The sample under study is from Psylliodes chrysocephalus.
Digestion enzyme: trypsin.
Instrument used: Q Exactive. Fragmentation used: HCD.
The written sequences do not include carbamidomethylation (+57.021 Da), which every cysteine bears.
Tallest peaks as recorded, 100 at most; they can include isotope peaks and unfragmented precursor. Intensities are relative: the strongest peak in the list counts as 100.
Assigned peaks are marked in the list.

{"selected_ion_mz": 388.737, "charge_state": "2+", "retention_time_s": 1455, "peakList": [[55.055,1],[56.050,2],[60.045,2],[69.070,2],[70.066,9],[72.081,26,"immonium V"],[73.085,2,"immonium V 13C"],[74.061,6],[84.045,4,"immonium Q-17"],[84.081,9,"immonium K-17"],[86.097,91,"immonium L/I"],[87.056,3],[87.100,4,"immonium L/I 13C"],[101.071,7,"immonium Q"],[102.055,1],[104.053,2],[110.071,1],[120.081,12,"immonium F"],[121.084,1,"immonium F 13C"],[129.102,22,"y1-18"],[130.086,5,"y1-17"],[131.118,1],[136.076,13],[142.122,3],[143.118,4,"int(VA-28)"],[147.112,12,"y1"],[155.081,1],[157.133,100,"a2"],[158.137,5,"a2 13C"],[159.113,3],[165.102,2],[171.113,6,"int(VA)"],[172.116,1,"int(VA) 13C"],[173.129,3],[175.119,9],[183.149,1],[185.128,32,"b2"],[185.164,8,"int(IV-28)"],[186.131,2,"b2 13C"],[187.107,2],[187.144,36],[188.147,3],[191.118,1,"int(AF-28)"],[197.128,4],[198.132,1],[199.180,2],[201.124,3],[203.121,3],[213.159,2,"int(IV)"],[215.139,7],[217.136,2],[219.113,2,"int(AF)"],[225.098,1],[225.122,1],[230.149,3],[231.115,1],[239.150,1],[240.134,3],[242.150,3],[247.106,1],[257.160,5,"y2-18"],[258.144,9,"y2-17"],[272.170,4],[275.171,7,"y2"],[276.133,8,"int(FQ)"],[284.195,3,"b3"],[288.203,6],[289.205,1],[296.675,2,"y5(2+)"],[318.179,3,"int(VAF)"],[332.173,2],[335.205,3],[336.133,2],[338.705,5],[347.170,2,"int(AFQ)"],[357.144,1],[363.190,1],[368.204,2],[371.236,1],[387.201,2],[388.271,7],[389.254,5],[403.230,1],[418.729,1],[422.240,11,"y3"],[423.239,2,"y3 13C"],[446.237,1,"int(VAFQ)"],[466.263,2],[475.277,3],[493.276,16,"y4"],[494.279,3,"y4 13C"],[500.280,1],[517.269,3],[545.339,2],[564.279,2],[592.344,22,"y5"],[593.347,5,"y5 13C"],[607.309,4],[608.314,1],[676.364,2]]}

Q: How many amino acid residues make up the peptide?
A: Residues: 7.

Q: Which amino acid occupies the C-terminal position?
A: Lysine, written K.

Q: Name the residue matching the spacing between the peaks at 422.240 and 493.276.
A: It works out to 71.036, which fits alanine (A) (residue mass 71.037).

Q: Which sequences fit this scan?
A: AIVAFQK [0.99]

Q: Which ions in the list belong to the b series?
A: b2 and b3.